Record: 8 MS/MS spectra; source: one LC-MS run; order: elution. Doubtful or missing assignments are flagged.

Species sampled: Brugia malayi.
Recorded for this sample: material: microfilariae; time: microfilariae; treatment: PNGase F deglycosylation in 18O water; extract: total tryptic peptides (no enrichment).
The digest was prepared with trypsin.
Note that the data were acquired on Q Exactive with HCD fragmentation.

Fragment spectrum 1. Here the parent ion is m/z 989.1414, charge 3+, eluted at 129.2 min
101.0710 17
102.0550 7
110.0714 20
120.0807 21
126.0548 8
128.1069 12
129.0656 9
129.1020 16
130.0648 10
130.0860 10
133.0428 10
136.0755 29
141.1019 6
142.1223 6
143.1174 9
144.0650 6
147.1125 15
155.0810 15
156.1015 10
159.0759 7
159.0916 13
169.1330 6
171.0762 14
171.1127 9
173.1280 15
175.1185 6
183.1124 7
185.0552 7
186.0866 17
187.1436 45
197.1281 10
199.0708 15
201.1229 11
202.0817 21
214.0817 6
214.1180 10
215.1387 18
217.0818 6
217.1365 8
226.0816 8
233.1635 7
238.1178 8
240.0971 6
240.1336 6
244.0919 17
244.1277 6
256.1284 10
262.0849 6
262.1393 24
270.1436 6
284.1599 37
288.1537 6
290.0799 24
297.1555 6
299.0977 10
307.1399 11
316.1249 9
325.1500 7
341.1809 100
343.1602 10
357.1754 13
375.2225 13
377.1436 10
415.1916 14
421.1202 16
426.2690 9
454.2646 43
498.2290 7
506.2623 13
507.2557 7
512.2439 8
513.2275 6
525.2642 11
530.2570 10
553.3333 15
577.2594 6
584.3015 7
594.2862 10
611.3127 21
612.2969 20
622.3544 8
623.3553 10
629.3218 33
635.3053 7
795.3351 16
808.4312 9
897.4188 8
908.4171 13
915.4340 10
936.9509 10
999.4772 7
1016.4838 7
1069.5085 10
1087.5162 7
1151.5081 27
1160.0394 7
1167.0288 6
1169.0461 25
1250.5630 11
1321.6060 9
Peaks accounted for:
y1 +K 147.11
y2 +D 262.14
y3 +I 375.22
y4 +M 506.26
y5 +E 635.31
y6 +C[+57.0215] 795.34
y7 +I 908.42
y9 +NE 1151.51
y10 +V 1250.56
y11 +A 1321.61
y22++ 1169.05
b2 +TI 215.14
b5 +SNN 530.26
b6 +V 629.32
y1-H2O 129.10
y1-NH3 130.09
y2-H2O 244.13
y22-H2O++ 1160.04
b2-H2O 197.13
b3-H2O 284.16
b5-H2O 512.24
b5-NH3 513.23
b6-H2O 611.31
b6-NH3 612.30
a2 187.14
int PGT-H2O 238.12
int PGT 256.13
int SLS-H2O 270.14
int SLS 288.15
int SNN 316.12
int VNE-H2O 325.15
int VNE 343.16
int NEI 357.18
int SNNV 415.19
int C[+57.0215]EM 421.12
imm E 102.06
imm C(cam) 133.04
Possible sequences:
#1 TISNNVPGTSLSLGSDTAVNEIC[+57.0215]EMIDK | 0.90
Mods: carbamidomethylation on C23; Cleavage: one end was not made by the enzyme; Order taken from the database: T1-I2, S3-N5, P7-T17, N20-E21

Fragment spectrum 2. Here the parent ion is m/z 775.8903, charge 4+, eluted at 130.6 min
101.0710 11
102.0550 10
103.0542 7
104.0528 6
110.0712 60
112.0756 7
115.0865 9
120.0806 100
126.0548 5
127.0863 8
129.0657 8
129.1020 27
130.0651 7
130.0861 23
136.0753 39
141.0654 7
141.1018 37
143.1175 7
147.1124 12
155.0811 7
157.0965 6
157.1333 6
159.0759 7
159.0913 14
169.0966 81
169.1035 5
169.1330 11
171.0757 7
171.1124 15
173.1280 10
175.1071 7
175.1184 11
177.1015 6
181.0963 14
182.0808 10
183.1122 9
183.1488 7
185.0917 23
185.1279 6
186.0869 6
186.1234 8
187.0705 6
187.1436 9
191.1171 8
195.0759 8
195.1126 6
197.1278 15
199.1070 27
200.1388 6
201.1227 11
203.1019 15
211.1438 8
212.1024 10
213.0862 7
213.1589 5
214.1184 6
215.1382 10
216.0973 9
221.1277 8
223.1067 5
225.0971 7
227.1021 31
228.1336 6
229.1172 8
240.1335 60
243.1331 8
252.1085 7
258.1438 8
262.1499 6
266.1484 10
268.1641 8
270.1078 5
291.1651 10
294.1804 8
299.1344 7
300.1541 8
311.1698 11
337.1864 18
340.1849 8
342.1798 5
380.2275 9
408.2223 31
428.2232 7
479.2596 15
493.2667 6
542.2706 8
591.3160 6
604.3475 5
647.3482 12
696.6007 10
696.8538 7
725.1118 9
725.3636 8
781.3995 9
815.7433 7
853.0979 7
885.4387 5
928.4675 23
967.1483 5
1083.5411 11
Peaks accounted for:
y1 +K 147.11
y3 +SG 291.17
y4 +H 428.22
y8 885.44
y10 +PT 1083.54
y10++ 542.27
y24+++ 853.10
y26+++ +PE 928.47
y26++++ 696.60
y27++++ +N 725.11
b2 +TT 203.10
y1-H2O 129.10
y1-NH3 130.09
y2-H2O 186.12
b2-H2O 185.09
b3-H2O 299.13
a2 175.11
int IGG 228.13
int GGH 252.11
int PEL 340.18
imm Q 101.07
imm E 102.06
imm H 110.07
imm F 120.08
y26++++ isotope 696.85
y27++++ isotope 725.36
Possible sequences:
#1 TTNPELTFSNIGGHVSLTFPTSQLEHSGK isolated at M+1 | 0.90
Mods: none; Order taken from the database: P4-E5, L6-F19, P20-T21, S22-E25, S27-G28

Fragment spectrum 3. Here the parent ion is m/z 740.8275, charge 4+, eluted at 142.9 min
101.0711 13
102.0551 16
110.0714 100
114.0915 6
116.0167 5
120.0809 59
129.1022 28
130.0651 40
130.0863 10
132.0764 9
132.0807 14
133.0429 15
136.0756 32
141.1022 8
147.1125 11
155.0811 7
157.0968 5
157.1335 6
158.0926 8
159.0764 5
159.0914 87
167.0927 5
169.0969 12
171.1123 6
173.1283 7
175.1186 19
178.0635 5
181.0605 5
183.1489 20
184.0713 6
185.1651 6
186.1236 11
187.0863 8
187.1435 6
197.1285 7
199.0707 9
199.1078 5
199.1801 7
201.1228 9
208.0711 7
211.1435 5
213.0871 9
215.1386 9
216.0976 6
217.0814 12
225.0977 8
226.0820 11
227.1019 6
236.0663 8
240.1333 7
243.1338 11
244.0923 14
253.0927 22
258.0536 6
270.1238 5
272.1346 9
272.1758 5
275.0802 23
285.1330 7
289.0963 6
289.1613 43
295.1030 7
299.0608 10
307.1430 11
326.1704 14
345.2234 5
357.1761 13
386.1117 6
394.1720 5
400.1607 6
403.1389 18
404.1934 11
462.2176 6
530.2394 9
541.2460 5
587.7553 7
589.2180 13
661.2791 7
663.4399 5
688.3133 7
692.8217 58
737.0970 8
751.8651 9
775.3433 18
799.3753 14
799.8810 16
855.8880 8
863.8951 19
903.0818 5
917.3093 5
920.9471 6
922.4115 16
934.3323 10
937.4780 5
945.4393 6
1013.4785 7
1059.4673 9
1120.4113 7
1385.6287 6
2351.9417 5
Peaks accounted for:
y1 +R 175.12
y2 +N 289.16
y4 +HD 541.25
y5 +F 688.31
y6 +S 775.34
y7 +F 922.41
y8 +H 1059.47
y8++ 530.24
y9++ +D 587.76
y11++ +PI 692.82
y11+++ 462.22
y13++ +NV 799.38
y14++ +E 863.90
y16++ +WL 1013.48
b2 +NC[+57.0215] 275.08
b3 +Q 403.14
b4 +W 589.22
b7 +SEE 934.33
b8 +W 1120.41
y1-NH3 158.09
y2-NH3 272.13
b2-NH3 258.05
b3-NH3 386.11
b7-NH3 917.31
int PI-CO 183.15
int VP 197.13
int SE-H2O 199.07
int PI 211.14
int LE-CO 215.14
int EN-CO 216.10
int SE 217.08
int DH-CO 225.10
int EN-H2O 226.08
int LE 243.13
int EN 244.09
int DH 253.09
int HF 285.13
int C[+57.0215]Q 289.10
int PID 326.17
int LEN 357.18
int DHF 400.16
imm Q 101.07
imm E 102.06
imm H 110.07
imm F 120.08
imm C(cam) 133.04
imm W 159.09
y13++ isotope 799.88
Possible sequences:
#1 NC[+57.0215]QWSEEWLENVPIDHFSFHDNR isolated at M+1 | 0.99
Mods: carbamidomethylation on C2; Order taken from the database: N1-C2, S5-E7, N11-V12, P13-I14, H20-D21

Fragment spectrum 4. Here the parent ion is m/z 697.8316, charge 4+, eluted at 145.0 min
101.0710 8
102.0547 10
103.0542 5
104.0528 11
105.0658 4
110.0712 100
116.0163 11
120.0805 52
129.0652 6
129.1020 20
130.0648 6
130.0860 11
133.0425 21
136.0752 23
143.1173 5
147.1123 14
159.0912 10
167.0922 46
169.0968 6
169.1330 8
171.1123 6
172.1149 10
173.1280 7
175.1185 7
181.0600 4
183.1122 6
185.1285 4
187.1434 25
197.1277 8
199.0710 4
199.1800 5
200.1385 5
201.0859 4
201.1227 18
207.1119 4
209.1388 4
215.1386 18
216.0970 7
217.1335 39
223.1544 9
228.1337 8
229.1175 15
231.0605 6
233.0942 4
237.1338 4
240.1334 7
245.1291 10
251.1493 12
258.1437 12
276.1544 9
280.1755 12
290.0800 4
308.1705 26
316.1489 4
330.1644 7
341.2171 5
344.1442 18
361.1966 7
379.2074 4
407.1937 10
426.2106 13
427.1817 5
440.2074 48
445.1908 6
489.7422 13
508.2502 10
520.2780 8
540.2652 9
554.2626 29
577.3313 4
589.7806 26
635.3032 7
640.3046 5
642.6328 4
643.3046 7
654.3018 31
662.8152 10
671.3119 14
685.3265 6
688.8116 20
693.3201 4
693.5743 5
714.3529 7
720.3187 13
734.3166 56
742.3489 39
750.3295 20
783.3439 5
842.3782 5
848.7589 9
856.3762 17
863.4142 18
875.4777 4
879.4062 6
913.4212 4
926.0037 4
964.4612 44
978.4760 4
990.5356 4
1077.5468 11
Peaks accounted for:
y1 +K 147.11
y2 +E 276.15
y3 +M 407.19
y4 +L 520.28
y5 +D 635.30
y6 +D 750.33
y7 +L 863.41
y8 +T 964.46
y9 +I 1077.55
b2 +H[+57.0215]L 308.17
b3 +A 379.21
b4 +E 508.25
b5 +Y 671.31
b6 +A 742.35
b7 +H 879.41
b7++ 440.21
b8 +V 978.48
b8++ 489.74
b9++ +E 554.26
b10++ +A 589.78
b11++ +E 654.30
b12++ +C[+57.0215] 734.32
b14++ +PF 856.38
b16+++ +IT 642.63
y1-H2O 129.10
y1-NH3 130.09
y2-H2O 258.14
b3-H2O 361.20
a1 167.09
a2 280.18
a6 714.35
precursor-H2O++++ 693.32
precursor-NH3++++ 693.57
int LA 185.13
int IT-CO 187.14
int IT-H2O 197.13
int AE 201.09
int VE-CO 201.12
int HV-CO 209.14
int IT 215.14
int PF-CO 217.13
int VE 229.12
int DD 231.06
int HV 237.13
int PF 245.13
int EC[+57.0215] 290.08
int TLD 330.16
int LDD 344.14
int TLDD 445.19
imm E 102.05
imm M 104.05
imm H 110.07
imm F 120.08
imm C(cam) 133.04
imm Y 136.08
Possible sequences:
#1 H[+57.0215]LAEYAHVEAEC[+57.0215]PFITLDDLMEK | 0.65
#2 [+57.0215]-HLAEYAHVEAEC[+57.0215]PFITLDDLMEK | 0.05
These differ only in where the modification sits.

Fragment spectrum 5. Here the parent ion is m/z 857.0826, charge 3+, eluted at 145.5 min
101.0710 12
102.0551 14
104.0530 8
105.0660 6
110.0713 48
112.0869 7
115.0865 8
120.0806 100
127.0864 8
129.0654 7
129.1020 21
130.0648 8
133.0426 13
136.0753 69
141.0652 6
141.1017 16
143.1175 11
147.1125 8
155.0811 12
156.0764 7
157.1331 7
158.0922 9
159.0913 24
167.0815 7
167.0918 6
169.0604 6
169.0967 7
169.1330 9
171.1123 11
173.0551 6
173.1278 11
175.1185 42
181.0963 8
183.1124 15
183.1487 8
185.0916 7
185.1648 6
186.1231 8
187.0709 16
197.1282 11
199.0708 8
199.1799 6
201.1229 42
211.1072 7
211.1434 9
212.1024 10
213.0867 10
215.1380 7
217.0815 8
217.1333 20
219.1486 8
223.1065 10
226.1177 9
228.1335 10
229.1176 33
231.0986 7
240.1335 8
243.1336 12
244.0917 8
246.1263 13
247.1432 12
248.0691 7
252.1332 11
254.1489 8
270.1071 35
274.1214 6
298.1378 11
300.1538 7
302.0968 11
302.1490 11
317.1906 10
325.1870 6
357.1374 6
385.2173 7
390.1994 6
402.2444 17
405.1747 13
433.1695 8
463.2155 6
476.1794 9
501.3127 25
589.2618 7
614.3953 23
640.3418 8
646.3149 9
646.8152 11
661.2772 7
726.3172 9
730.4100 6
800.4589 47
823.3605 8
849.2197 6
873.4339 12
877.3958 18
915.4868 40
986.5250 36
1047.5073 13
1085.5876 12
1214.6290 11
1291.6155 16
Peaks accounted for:
y1 +R 175.12
y3 +NL 402.24
y4 +V 501.31
y5 +L 614.40
y7 +GE 800.46
y8 +D 915.49
y9 +A 986.53
y10 +V 1085.59
y11 +E 1214.63
y16++ 873.43
b2 +DL 229.12
b4 +SC[+57.0215] 476.18
b5 +I 589.26
b7 +FS 823.36
y1-NH3 158.09
y3-NH3 385.22
b2-H2O 211.11
b3-H2O 298.14
a2 201.12
int PG-CO 127.09
int VA-CO 143.12
int PG 155.08
int SP-H2O 167.08
int VA 171.11
int GD 173.06
int SP 185.09
int AD 187.07
int EL-CO 215.14
int NL 228.13
int EL 243.13
int ADG 244.09
int C[+57.0215]I-CO 246.13
int SC[+57.0215] 248.07
int PGD 270.11
int C[+57.0215]I 274.12
int EVA 300.15
int DGE 302.10
int SPGD 357.14
int PGDY 433.17
int PGDYVE 661.28
imm E 102.06
imm R-NH3 112.09
imm F 120.08
imm C(cam) 133.04
imm Y 136.08
Possible sequences:
#1 DLSC[+57.0215]IFSPGDYVEVADGELVNLR isolated at M+1 | 0.99
Mods: carbamidomethylation on C4; Order taken from the database: D1-L2, S3-C4, F6-S7, P8-V12, G17-E18, N21-L22

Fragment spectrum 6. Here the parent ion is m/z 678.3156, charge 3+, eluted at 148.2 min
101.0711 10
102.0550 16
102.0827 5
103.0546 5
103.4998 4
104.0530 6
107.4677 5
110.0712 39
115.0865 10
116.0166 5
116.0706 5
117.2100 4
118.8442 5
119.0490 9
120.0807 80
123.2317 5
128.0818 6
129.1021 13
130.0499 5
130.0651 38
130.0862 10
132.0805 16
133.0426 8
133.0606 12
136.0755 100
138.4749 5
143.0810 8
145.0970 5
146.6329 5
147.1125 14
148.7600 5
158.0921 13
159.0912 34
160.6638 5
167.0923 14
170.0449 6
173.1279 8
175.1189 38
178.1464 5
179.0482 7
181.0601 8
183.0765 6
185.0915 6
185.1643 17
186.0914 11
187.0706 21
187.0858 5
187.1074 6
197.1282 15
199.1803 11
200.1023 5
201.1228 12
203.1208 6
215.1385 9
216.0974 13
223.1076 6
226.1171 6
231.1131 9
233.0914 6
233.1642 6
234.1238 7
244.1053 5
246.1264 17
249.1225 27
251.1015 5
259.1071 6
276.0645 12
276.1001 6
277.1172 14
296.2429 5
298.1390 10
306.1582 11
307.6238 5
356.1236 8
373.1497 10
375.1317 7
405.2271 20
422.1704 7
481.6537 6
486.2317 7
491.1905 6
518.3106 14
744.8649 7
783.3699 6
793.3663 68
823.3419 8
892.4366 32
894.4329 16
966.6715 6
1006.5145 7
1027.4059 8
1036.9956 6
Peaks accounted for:
y1 +R 175.12
y2 +M 306.16
y3 +V 405.23
y4 +I 518.31
y6 +DC[+57.0215] 793.37
y7 +V 892.44
b2 +EF 277.12
b8 1027.41
y1-NH3 158.09
b2-H2O 259.11
b3-H2O 422.17
b6-H2O 823.34
a1 102.06
a2 249.12
int GE 187.07
int SQ 216.10
int YS-CO 223.11
int YS-H2O 233.09
int WG 244.11
int YS 251.10
int DC[+57.0215] 276.06
int WGE 373.15
int VDC[+57.0215] 375.13
int WGEL 486.23
imm Q 101.07
imm M 104.05
imm F 120.08
imm C(cam) 133.04
imm Y 136.08
imm W 159.09
Possible sequences:
#1 EFYSQWGELVDC[+57.0215]IVMR isolated at M+1 | 0.99
Mods: carbamidomethylation on C12; Order taken from the database: E1-F2, Y3-E8, D11-C12

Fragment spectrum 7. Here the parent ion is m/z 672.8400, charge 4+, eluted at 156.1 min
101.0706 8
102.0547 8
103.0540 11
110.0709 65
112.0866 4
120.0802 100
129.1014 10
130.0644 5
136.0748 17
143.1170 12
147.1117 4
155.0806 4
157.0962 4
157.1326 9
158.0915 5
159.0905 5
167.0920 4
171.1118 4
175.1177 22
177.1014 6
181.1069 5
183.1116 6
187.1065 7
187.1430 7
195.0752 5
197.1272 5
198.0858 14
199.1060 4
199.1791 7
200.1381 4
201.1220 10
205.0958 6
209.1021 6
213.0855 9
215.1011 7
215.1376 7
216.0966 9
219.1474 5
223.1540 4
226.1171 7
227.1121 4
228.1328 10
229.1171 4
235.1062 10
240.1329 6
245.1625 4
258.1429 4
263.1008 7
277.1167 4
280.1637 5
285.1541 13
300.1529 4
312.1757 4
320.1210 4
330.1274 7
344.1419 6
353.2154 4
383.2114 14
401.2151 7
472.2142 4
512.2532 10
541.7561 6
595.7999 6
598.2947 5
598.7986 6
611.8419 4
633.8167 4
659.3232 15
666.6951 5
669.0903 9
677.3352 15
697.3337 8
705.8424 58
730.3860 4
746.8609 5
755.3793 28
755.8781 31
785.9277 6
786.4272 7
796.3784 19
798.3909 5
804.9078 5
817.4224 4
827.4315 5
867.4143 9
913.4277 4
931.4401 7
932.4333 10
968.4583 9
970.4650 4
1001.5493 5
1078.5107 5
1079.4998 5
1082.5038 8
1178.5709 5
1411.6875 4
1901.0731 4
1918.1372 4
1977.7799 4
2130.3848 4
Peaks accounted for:
y1 +R 175.12
y2 +H 312.18
y3 +A 383.21
y4 +E 512.25
y5 +F 659.32
y6 +H 796.38
y7 +A 867.41
y8 +T 968.46
y9 +N 1082.50
y9++ 541.76
y10++ +L 598.29
y11++ +A 633.82
y12++ +S 677.34
y13++ +G 705.84
y14++ +V 755.38
y15++ +V 804.91
b2 +IN 228.13
b3 +G 285.15
b9 931.44
b10 +F 1078.51
y1-NH3 158.09
y10-NH3 1178.57
y13-NH3++ 697.33
y14-NH3++ 746.86
b9-H2O 913.43
a2 200.14
int VG-CO 129.10
int GI-CO 143.12
int VG 157.10
int GI 171.11
int GF-CO 177.10
int AH-CO 181.11
int DV-CO 187.11
int NT-H2O 198.09
int GF 205.10
int AH 209.10
int DV 215.10
int NT 216.10
int FD-CO 235.11
int FD 263.10
int FE 277.12
int GFD 320.12
int DVD 330.13
imm E 102.05
imm H 110.07
imm R-NH3 112.09
imm F 120.08
y10++ isotope 598.80
y14++ isotope 755.88
Possible sequences:
#1 INGIGFDVDFVVGSALNTAHFEAHR isolated at M+2 | 0.98
Mods: none; Order taken from the database: I1-N2, I4-D9

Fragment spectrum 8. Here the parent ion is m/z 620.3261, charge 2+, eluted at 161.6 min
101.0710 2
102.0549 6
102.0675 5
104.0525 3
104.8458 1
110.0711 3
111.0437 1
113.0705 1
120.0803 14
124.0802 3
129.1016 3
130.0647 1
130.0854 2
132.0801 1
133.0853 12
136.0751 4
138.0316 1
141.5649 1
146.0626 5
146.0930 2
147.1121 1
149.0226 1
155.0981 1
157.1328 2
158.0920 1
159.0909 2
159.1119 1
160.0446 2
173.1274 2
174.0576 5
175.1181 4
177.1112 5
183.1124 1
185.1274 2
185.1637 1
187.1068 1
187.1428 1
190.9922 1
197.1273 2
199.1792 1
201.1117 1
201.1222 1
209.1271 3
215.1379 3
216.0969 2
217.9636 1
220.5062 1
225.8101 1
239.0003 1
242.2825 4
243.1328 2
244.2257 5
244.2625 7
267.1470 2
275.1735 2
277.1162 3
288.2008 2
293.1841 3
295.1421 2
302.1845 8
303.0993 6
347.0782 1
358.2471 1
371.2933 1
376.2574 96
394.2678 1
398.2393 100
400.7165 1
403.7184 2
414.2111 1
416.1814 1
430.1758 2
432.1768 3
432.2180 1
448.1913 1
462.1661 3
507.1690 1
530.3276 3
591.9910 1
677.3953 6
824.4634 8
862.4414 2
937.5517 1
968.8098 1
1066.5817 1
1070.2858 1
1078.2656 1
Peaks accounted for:
y1 +R 175.12
y2 +L 288.20
y4 +EI 530.33
y5 +F 677.40
y6 +F 824.46
y7 +L 937.55
y8 +E 1066.58
b1 +[+42.0106]-M 174.06
b2 +E 303.10
b3 +L 416.18
y1-NH3 158.09
a1 146.06
imm E 102.05
imm M 104.05
imm F 120.08
Possible sequences:
#1 [+42.0106]-MELFFEILR | 0.40